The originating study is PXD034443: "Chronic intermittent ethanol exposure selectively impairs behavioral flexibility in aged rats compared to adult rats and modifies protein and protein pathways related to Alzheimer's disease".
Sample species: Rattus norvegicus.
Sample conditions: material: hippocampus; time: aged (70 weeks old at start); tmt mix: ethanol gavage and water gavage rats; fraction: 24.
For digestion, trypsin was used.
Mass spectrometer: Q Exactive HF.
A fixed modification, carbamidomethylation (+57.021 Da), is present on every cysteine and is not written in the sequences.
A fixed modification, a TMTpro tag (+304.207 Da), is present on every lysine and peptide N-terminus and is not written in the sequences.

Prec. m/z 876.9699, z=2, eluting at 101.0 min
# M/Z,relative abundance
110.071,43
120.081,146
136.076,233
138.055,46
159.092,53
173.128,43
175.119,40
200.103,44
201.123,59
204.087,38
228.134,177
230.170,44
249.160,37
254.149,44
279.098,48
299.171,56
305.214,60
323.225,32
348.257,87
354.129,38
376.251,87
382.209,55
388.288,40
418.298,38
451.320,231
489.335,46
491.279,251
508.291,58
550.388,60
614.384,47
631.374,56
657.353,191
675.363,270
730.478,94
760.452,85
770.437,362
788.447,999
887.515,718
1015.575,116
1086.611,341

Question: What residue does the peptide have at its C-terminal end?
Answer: Glycine, i.e. G.

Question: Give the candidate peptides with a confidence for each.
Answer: ADPSIVQALSLYDG (prob. 99%)

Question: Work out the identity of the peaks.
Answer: 354.129: y3, 376.251: b1, 491.279: b2, 675.363: b4, 788.447: b5, 887.515: b6, 1015.575: b7, 1086.611: b8, 657.353: b4-H2O, 770.437: b5-H2O, 348.257: a1, 760.452: a5, 173.128: int(SI-CO), 200.103: int(QA), 201.123: int(SI), 228.134: int(VQ), 279.098: int(YD), 299.171: int(VQA), 136.076: imm(Y), 305.214: tag ion